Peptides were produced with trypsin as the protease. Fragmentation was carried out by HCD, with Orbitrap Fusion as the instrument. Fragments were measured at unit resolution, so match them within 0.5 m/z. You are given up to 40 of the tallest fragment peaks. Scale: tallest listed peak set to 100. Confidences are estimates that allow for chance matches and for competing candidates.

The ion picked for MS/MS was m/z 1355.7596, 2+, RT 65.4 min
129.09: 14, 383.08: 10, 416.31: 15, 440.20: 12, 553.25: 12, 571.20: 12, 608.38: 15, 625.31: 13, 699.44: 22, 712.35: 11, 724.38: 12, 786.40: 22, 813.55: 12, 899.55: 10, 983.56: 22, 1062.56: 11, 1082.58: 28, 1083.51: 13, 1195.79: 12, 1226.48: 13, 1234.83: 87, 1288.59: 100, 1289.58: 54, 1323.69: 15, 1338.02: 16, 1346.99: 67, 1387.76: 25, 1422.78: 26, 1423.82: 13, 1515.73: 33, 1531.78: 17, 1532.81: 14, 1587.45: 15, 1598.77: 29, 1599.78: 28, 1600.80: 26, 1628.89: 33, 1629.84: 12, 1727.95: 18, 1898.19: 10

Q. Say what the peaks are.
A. 416.31 y3; 699.44 y6; 786.40 y7; 899.55 y8; 1062.56 y9; 1288.59 y11; 1387.76 y12; 1515.73 y13; 1628.89 y14; 1727.95 y15; 1898.19 y17; 1234.83 y23++; 625.31 b6; 712.35 b7; 813.55 b8; 983.56 b10; 1082.58 b11; 1195.79 b12; 1323.69 b13; 1422.78 b14; 608.38 b6-NH3; 1346.99 precursor-H2O++; 1083.51 b11 isotope; 1289.58 y11 isotope; 1423.82 b14 isotope; 1629.84 y14 isotope

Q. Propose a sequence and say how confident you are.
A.
1. NKPATLSTGLVIQVPEYLSPGEKIR | 0.99

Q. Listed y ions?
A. y3, y6, y7, y8, y9, y11, y12, y13, y14, y15, y17 and y23.

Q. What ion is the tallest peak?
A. Identity of m/z 1288.59: y11 - the last 11 residues (PEYLSPGEKIR), charge 1+.